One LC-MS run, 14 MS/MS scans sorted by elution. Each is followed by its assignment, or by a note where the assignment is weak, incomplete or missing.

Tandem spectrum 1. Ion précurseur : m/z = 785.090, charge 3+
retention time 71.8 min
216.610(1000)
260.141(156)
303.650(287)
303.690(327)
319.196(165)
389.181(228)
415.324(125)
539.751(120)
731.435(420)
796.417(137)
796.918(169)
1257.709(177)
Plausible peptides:
  MKELFIGNYGLEQVGQKVTAK, probability 0.90
Interpreted peaks: {"b2": 260.141, "y3": 319.196, "b3": 389.181, "y7": 731.435, "y15++": 796.417, "y15++ isotope": 796.918, "y12": 1257.709}

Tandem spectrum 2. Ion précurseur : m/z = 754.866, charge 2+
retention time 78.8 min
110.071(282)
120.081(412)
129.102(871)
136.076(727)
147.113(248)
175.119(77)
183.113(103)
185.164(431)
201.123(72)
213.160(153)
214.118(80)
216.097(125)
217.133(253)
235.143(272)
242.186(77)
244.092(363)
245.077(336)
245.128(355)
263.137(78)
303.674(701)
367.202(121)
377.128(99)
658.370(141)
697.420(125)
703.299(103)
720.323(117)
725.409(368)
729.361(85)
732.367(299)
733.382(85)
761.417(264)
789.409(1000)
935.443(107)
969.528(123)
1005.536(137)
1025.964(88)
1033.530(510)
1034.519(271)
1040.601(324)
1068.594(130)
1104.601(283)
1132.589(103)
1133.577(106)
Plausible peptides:
  ARVM[+15.9949]ALMPFVNED, probability 0.90
Interpreted peaks: {"immonium F": 120.081, "y2-H2O": 245.077, "y3": 377.128, "b6": 658.370, "y6-NH3": 703.299, "y6": 720.323, "b7-CH4SO": 725.409, "a7": 761.417, "b7": 789.409, "b9-CH4SO": 969.528, "a9": 1005.536, "b9": 1033.530, "b10-CH4SO": 1068.594, "a10": 1104.601, "b10": 1132.589}

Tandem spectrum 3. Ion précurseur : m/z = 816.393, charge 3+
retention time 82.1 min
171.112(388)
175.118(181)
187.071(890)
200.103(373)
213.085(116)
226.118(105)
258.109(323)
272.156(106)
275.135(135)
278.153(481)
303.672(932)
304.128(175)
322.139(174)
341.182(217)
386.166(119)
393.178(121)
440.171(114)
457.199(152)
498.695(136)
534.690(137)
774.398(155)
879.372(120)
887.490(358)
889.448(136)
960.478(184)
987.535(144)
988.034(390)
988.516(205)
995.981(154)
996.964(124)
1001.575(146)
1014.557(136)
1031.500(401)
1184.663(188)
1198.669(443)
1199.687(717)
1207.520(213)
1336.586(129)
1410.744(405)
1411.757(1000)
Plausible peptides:
  DAAQAALDDLKKAQESGNLDDMK, probability 0.90
Interpreted peaks: {"b2": 187.071, "b3": 258.109, "y2": 278.153, "b4": 386.166, "y3": 393.178, "b5-NH3": 440.171, "b5": 457.199, "y8": 879.372, "y17++": 960.478, "y18++": 995.981, "y19++": 1031.500, "y11": 1207.520}

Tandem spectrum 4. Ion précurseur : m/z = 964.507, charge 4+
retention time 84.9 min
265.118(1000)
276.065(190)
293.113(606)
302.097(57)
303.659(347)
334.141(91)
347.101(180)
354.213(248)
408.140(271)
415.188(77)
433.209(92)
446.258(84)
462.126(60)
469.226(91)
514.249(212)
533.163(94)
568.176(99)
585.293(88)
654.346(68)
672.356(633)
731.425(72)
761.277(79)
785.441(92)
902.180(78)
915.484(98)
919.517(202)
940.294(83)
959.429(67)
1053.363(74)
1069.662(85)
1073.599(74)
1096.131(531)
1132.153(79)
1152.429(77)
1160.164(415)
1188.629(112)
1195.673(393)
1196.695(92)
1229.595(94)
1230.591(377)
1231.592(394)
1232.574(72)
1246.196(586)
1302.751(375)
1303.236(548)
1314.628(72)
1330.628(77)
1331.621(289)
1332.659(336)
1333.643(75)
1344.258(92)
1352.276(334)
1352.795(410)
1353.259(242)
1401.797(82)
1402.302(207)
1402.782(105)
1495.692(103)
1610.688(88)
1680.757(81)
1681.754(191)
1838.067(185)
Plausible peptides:
  YEDC[+57.0215]ADADLVVITAGAPQKPGETRLDLVGKNLAINK, probability 0.90
Interpreted peaks: {"a2": 265.118, "internal DC[+57.0215]": 276.065, "b2": 293.113, "internal DAD": 302.097, "internal DC[+57.0215]A": 347.101, "internal PQK": 354.213, "b3": 408.140, "internal DC[+57.0215]AD": 462.126, "b4": 568.176, "y17++": 919.517, "b8": 940.294, "b9": 1053.363, "y10": 1069.662, "y20++": 1096.131, "b10": 1152.429, "y22++": 1160.164, "y23++": 1195.673, "y24++": 1246.196, "y25++": 1302.751, "y26++": 1352.276, "y27++": 1401.797, "y27++ isotope": 1402.302, "y17": 1838.067}
Probably co-isolated: VFADYTGEEELPELEGK (2+, m/z 963.46): b4 433.209, y4 446.258, y6 672.356, y7 785.441, y12 1330.628

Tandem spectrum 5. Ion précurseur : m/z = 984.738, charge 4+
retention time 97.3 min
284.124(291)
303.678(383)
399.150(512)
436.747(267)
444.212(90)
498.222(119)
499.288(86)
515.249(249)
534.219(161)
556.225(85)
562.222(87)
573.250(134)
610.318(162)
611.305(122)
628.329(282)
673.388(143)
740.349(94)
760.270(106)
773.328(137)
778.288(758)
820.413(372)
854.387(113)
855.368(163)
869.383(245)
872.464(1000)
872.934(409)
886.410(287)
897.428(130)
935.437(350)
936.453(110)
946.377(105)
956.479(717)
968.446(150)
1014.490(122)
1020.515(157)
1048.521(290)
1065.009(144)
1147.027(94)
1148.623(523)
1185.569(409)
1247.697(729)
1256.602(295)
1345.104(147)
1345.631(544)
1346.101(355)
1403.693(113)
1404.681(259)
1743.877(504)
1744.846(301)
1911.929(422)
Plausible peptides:
  KGSVTSIQAIYVPADDYTDPAPATAFAHLDSTTNLER, probability 0.90
Interpreted peaks: {"internal PAD": 284.124, "internal PADD": 399.150, "b9++": 436.747, "b7": 673.388, "y7": 820.413, "y8": 935.437, "y18++": 956.479, "y9": 1048.521, "b11": 1148.623, "y10": 1185.569, "b12": 1247.697, "y11": 1256.602, "y25++": 1345.104, "y12": 1403.693, "y16": 1743.877, "y18": 1911.929}

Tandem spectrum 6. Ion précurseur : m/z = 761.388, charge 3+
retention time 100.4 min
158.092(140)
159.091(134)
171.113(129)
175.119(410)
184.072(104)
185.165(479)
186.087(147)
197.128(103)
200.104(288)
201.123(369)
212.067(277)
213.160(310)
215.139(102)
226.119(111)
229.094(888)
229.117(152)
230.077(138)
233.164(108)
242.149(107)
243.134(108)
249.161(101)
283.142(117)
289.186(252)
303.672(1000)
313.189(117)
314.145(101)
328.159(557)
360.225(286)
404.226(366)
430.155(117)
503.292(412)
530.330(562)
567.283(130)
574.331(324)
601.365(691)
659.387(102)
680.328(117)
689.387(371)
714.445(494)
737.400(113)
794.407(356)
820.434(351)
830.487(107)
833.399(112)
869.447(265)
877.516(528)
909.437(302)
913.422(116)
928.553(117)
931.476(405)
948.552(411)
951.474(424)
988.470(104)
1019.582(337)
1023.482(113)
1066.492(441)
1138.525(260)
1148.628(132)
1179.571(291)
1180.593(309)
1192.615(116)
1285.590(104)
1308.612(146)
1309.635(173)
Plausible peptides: unknown

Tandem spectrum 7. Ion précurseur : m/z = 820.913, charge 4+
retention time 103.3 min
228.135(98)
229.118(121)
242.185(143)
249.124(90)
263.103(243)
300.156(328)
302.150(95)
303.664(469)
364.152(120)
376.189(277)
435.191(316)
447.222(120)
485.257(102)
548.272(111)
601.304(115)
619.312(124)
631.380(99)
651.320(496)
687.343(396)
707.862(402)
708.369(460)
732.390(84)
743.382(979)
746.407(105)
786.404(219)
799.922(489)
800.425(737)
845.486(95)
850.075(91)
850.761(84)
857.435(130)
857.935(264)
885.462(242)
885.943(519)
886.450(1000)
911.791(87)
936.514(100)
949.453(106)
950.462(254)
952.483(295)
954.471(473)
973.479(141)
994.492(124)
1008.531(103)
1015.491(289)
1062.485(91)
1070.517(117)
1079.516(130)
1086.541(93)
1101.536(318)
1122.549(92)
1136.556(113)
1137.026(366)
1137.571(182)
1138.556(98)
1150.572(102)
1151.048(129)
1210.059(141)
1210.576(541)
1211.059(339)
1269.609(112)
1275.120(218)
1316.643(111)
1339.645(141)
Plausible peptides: not identified

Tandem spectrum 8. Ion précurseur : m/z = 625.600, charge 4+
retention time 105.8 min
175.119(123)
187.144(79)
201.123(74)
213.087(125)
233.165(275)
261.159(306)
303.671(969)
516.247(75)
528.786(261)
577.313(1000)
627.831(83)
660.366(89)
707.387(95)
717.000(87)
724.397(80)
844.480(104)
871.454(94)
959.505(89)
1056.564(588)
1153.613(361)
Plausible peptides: unassigned

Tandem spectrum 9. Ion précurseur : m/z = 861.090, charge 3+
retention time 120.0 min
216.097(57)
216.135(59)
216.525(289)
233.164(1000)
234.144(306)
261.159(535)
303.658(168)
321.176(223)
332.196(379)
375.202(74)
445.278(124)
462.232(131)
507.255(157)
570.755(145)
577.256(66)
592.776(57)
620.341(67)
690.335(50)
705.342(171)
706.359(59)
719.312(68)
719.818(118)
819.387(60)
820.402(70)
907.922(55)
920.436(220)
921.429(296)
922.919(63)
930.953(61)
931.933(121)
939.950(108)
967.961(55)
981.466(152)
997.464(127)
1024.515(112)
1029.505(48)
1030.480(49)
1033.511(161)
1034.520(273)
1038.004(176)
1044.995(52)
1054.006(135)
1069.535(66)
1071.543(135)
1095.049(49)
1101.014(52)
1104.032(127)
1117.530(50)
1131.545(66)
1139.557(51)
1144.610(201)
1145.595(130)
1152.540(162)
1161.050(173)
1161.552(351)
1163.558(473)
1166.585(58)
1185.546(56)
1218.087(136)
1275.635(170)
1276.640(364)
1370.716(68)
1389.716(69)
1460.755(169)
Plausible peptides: unidentified

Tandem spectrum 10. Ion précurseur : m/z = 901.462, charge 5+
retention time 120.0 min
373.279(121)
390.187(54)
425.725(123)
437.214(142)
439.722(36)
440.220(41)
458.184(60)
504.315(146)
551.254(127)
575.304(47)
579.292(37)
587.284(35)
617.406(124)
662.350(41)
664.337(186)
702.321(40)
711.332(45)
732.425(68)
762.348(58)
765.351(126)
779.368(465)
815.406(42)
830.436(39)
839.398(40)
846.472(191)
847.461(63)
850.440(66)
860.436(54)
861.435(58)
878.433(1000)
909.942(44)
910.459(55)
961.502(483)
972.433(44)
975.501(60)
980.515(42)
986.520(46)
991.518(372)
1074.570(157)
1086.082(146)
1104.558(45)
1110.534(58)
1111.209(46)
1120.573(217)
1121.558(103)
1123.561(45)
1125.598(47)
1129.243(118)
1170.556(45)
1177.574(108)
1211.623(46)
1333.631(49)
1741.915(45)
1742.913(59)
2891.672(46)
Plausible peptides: no reliable match

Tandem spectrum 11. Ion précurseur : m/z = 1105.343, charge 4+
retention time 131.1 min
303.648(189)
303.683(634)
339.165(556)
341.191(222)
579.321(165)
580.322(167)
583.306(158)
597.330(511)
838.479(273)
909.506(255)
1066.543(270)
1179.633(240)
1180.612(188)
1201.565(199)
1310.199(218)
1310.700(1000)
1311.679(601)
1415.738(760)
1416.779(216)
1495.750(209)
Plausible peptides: none found

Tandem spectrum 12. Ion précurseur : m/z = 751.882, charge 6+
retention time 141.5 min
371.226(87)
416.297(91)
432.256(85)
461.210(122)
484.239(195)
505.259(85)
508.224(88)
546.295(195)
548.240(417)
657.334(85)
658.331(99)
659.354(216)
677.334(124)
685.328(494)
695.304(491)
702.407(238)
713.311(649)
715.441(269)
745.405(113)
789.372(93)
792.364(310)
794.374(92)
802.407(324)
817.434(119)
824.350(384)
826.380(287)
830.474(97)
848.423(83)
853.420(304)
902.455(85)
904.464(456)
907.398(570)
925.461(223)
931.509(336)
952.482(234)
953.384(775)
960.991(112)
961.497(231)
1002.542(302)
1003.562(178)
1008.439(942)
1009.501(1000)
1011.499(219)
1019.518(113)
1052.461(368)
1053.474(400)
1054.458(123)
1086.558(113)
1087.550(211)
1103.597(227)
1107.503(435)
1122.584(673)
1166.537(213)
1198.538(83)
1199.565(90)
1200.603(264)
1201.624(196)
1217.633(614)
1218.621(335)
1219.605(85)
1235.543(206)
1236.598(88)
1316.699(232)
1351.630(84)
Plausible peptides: unassigned
Seems to contain ions of: IMLETDVVGQLVEEFSNRGD (3+, m/z 751.03): y4 461.210, y5 548.240, b7 802.407, y7 824.350, y9 1052.461

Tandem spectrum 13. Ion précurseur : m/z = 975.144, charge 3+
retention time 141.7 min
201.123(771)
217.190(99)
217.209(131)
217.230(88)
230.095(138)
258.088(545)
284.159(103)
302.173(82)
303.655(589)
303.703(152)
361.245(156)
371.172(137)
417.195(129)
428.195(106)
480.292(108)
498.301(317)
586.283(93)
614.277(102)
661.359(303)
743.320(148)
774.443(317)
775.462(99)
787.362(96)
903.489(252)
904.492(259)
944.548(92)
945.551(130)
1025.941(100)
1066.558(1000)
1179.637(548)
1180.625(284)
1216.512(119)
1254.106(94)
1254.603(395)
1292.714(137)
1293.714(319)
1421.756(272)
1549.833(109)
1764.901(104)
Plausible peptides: none found

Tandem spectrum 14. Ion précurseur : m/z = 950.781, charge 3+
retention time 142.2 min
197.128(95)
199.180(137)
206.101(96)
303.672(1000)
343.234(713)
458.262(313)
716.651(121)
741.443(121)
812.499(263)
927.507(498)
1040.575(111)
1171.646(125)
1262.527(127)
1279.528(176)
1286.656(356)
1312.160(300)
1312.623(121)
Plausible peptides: no reliable match

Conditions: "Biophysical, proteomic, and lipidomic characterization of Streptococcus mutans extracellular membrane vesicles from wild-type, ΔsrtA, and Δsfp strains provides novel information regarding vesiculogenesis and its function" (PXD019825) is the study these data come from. The sample material stems from Streptococcus mutans serotype C. Experimental condition: material: cytoplasmic membrane; medium: Terleckyj defined medium; genotype: wild type. Cleavage enzyme: trypsin. Data were collected on Q Exactive HF.